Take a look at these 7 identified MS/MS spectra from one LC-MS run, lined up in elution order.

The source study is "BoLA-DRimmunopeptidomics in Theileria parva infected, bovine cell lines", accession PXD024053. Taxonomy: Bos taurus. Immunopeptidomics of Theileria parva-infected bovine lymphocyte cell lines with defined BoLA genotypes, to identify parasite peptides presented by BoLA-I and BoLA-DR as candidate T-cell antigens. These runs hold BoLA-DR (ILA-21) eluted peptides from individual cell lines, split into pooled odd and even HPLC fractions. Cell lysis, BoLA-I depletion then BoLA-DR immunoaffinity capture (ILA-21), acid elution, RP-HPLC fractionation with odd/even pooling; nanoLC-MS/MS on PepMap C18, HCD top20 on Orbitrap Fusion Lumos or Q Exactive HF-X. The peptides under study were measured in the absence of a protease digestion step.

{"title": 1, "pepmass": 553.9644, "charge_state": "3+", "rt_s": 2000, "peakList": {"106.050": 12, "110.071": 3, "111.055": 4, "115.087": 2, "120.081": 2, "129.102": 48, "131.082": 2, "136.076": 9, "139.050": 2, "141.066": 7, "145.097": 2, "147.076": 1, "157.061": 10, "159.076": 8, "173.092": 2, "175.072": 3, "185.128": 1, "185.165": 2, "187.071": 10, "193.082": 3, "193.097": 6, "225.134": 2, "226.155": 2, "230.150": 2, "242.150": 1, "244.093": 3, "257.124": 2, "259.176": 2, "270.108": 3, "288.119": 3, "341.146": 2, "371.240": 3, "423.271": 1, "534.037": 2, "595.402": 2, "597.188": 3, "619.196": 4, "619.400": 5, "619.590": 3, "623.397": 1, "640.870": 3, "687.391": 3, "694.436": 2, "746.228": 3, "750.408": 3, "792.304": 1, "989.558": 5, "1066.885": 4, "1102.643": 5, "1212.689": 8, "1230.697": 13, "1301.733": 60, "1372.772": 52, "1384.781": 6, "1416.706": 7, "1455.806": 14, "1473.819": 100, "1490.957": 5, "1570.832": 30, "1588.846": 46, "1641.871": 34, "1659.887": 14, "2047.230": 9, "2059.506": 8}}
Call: ADTAAQITKRKWEAA (secure, 99%)
Modified residues: none | Error: -1.6 ppm | Share of listed intensity explained: 62% | Precursor neutral mass: 1658.871 Da
Matched peaks: TA-CO internal (145.097), a2 (159.076), TA internal (173.092), b2 (187.071), TK internal (230.150), QI internal (242.150), b3-H2O (270.108), b3 (288.119), b4-H2O (341.146), b13++ (750.408), y8 (989.558), y9 (1102.643), y10-H2O (1212.689), y10 (1230.697), y11 (1301.733), y12 (1372.772), y13-H2O (1455.806), y13 (1473.819), b14 (1570.832), y14 (1588.846), prec (1659.887)

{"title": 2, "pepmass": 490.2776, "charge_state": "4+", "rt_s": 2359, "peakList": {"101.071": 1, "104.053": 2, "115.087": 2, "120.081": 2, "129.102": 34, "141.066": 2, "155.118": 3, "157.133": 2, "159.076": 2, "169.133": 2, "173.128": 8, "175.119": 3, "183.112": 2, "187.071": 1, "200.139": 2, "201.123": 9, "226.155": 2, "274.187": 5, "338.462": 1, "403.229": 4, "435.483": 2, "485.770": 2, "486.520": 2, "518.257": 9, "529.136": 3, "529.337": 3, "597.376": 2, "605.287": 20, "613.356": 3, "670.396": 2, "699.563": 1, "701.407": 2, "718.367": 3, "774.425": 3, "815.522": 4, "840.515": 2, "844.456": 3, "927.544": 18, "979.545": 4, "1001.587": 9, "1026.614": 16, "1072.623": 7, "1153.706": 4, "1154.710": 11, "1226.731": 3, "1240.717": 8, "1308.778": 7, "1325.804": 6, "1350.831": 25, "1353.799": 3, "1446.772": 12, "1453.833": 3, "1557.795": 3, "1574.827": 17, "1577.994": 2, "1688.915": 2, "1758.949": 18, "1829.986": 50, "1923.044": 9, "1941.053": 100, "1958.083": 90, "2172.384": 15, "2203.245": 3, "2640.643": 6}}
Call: KAAIQALRKMELSDEVR (secure, 99%)
Modified residues: none | Error: +1.7 ppm | Share of listed intensity explained: 44% | Precursor neutral mass: 1957.081 Da
Matched peaks: immonium Q (101.071), immonium M (104.053), y1 (175.119), b2-NH3 (183.112), b2 (200.139), y2 (274.187), y3 (403.229), prec-H2O++++ (485.770), y4 (518.257), y5 (605.287), y6 (718.367), y14++ (844.456), prec++ (979.545), b11 (1240.717), a12 (1325.804), b12 (1353.799), y12 (1446.772), y13-NH3 (1557.795), y13 (1574.827), y15 (1758.949), y16 (1829.986), prec (1958.083)

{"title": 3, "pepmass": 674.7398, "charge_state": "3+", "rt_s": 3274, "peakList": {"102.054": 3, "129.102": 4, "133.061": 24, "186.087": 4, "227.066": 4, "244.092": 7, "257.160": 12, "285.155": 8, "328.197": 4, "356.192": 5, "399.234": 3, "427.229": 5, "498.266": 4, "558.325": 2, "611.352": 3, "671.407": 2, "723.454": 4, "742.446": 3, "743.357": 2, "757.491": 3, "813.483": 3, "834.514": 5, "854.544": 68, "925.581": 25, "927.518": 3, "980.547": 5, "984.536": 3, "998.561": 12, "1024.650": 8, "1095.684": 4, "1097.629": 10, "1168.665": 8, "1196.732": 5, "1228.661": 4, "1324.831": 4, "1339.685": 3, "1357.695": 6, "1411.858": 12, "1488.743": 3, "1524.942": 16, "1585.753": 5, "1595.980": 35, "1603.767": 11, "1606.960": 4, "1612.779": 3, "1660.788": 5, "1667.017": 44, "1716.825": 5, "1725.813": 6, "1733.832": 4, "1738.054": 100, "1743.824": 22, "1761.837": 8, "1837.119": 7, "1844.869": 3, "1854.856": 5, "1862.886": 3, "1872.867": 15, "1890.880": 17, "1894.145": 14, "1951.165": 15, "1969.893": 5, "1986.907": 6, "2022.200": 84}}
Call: AGGVAAAISKTAVAPIERVKL (secure, 99%)
Modified residues: none | Error: -1.1 ppm | Share of listed intensity explained: 73% | Precursor neutral mass: 2021.198 Da
Matched peaks: immonium E (102.054), b3 (186.087), a4 (257.160), b4 (285.155), a5 (328.197), b5 (356.192), a6 (399.234), b6 (427.229), b7 (498.266), b8 (611.352), PIERVK internal (723.454), y6 (757.491), y7 (854.544), y8 (925.581), b11 (927.518), b12-H2O (980.547), b12 (998.561), y9 (1024.650), y10 (1095.684), b13 (1097.629), b14 (1168.665), y11 (1196.732), y12 (1324.831), y13 (1411.858), y14 (1524.942), y15 (1595.980), y16 (1667.017), y17 (1738.054), y18 (1837.119), y19 (1894.145), y20 (1951.165), prec (2022.200)

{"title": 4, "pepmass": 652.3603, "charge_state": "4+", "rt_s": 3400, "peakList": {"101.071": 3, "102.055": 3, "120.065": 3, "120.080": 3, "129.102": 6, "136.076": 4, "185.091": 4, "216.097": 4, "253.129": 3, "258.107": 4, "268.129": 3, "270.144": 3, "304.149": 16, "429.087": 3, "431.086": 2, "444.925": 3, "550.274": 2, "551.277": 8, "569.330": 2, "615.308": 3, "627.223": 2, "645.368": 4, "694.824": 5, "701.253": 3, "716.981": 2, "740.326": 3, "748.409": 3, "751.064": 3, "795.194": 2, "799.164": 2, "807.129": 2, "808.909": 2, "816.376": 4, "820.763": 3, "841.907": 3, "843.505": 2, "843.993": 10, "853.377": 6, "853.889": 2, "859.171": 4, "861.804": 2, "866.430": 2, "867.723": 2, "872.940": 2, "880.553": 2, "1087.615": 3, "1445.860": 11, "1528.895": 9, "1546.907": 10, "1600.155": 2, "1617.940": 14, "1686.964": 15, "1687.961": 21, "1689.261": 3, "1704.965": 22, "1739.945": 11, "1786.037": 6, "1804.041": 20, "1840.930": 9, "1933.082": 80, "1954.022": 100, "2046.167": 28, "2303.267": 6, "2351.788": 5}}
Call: ENIRDKLRPIPITASVEIQEPST (secure, 99%)
Modified residues: none | Error: +1.7 ppm | Share of listed intensity explained: 54% | Precursor neutral mass: 2605.412 Da
Matched peaks: immonium Q (101.071), a1 (102.055), y1 (120.065), PS internal (185.091), a2 (216.097), QE internal (258.107), y3 (304.149), b11+++ (444.925), PITASV internal (569.330), b19++ (1087.615), b12 (1445.860), b13-H2O (1528.895), b13 (1546.907), b14 (1617.940), b15-H2O (1686.964), b15-H2O 13C (1687.961), b15 (1704.965), b16-H2O (1786.037), b16 (1804.041), b17 (1933.082), b18 (2046.167), b20 (2303.267)

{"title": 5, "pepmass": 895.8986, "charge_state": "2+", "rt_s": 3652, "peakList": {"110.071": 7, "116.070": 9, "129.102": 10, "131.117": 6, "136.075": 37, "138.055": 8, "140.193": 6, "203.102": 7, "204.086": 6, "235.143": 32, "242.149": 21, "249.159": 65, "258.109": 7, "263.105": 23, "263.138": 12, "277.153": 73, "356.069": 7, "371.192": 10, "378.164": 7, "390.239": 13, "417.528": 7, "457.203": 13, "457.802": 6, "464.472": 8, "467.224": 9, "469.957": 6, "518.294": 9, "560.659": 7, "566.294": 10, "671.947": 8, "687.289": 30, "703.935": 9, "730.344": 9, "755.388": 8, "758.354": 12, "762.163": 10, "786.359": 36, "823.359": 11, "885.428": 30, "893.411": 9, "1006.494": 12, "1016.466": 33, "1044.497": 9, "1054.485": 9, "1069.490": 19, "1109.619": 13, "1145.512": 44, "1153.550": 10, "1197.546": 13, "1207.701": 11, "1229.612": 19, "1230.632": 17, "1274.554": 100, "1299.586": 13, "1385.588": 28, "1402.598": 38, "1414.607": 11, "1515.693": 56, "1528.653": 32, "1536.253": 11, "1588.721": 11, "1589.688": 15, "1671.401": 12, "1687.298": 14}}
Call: YVDDTQFVRFDSDSP (secure, 99%)
Modified residues: none | Error: +1.8 ppm | Share of listed intensity explained: 15% | Precursor neutral mass: 1789.783 Da
Matched peaks: y1 (116.070), immonium Y (136.075), y2 (203.102), a2 (235.143), b2 (263.138), b3 (378.164), y7 (823.359), y9 (1069.490), y10 (1197.546), y13 (1528.653)
Looks chimeric with: YIIQEEMVVTEHVSD, charge 2, m/z 896.43; its peaks: b2 (277.153), b3 (390.239), y4 (457.203), b4 (518.294), y6 (687.289), y7 (786.359), y8 (885.428), b8 (1006.494), y9 (1016.466), y10 (1145.512), y11 (1274.554), y13 (1515.693)

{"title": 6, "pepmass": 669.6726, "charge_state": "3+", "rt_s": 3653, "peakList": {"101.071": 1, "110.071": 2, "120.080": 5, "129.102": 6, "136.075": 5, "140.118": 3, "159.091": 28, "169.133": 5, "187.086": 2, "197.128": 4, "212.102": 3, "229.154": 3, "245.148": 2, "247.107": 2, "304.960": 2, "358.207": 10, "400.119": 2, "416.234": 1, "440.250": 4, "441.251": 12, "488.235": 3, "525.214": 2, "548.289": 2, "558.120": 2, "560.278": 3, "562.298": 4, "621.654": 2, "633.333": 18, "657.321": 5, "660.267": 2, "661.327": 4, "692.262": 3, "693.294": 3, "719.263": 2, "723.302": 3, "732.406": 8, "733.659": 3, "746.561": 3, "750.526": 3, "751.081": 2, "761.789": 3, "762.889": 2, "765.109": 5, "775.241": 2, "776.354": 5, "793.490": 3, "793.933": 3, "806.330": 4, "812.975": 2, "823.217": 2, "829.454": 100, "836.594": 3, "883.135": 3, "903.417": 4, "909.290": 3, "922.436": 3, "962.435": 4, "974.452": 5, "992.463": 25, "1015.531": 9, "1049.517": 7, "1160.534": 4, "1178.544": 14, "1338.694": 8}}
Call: DGKQEVYTAWPVAGFPGGK (probable, 90%)
Modified residues: none | Error: +3.1 ppm | Share of listed intensity explained: 66% | Precursor neutral mass: 2005.996 Da
Matched peaks: immonium Q (101.071), immonium F (120.080), y1-H2O (129.102), immonium Y (136.075), immonium W (159.091), PV-CO internal (169.133), PV internal (197.128), PGG internal (212.102), y4 (358.207), y6 (562.298), y7 (633.333), b6 (657.321), y8 (732.406), y9 (829.454), b8-H2O (903.417), b18-NH3++ (922.436), b9-H2O (974.452), b9 (992.463), y10 (1015.531), b10-H2O (1160.534), b10 (1178.544)

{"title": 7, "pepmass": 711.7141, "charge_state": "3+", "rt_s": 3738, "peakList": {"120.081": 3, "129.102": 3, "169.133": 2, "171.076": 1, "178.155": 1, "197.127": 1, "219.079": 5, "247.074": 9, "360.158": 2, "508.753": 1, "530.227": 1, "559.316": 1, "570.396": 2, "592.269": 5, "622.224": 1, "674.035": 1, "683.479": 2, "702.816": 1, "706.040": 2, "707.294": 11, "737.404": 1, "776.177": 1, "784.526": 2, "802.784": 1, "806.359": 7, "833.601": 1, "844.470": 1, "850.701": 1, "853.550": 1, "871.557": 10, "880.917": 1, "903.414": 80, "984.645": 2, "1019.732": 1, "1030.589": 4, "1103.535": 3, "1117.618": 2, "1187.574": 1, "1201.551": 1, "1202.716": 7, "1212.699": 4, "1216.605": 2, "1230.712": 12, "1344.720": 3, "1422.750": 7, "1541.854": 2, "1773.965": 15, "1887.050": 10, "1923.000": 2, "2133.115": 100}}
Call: DMISTLKKISIPVDTSNRD (secure, 99%)
Modified residues: none | Error: +2.7 ppm | Share of listed intensity explained: 84% | Precursor neutral mass: 2132.120 Da
Matched peaks: PV-CO internal (169.133), PV internal (197.127), a2 (219.079), b2 (247.074), b3 (360.158), y9++ (508.753), b5-H2O (530.227), b10++ (559.316), y5 (592.269), prec-NH3+++ (706.040), y6 (707.294), y7 (806.359), y8 (903.414), b9 (1030.589), y10 (1103.535), b10 (1117.618), a11 (1202.716), b11-H2O (1212.699), y11 (1216.605), b11 (1230.712), b14 (1541.854), y16 (1773.965), y17 (1887.050), prec (2133.115)